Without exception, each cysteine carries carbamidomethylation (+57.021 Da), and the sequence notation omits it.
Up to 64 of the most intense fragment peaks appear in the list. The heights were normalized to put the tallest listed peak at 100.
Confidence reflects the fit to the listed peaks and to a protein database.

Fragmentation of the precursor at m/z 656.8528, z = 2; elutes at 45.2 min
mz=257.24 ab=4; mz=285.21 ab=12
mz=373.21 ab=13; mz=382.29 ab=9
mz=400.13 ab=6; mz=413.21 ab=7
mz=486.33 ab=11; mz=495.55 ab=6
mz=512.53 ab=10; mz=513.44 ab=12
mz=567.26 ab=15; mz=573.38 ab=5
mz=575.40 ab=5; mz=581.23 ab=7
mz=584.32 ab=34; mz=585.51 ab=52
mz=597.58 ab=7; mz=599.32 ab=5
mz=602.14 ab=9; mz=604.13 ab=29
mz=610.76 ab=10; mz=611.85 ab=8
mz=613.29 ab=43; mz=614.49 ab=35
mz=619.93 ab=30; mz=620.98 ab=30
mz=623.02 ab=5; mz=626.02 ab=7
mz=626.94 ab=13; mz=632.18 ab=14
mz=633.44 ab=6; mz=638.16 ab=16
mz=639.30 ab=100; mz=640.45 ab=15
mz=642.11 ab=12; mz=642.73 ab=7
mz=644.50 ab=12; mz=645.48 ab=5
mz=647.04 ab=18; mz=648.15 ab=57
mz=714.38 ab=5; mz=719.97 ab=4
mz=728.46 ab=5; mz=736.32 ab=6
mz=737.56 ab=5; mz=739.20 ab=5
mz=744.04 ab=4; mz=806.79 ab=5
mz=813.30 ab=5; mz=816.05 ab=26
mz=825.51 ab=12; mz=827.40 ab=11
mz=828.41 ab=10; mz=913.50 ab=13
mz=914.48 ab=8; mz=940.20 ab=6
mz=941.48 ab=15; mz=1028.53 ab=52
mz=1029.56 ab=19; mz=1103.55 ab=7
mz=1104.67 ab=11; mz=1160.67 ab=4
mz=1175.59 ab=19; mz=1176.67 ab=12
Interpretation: HFDSQVIIYGK(+6)
Assignment confidence: 99%
Mods: a heavy SILAC label on K11
Molecular formula: C55[13C]6H91N15O17
Monoisotopic mass: 1311.6919 Da
Protein match: Phosphatidylinositol-3-phosphatase SAC1 (Sacm1l, Q9EP69)
Residues: 291-301
Protein's organism: Mus musculus
Order not shown by the fragments: S4-V6
Peak identities: y3 = 373.21 | y4 = 486.33 | y5 = 599.32 | y8 = 913.50 | y9 = 1028.53 | y10 = 1175.59 | b2 = 285.21 | b3 = 400.13 | b6 = 714.38 | b7 = 827.40 | b9 = 1103.55 | b10 = 1160.67 | a2 = 257.24 | prec-H2O 2+ = 648.15 | y8 iso1 = 914.48 | y9 iso1 = 1029.56 | y10 iso1 = 1176.67

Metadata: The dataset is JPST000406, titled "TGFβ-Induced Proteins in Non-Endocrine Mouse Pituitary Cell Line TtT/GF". The sample was taken from Mus musculus. The sample: strain: TtT/GF; material: cultured cells; silac mix: vehicle (light) and SB431542 TGFβ receptor I inhibitor (heavy); fraction: fraction 12. Digest: trypsin. Measured on LTQ Orbitrap. MS2 resolution: low (0.5 m/z tolerance).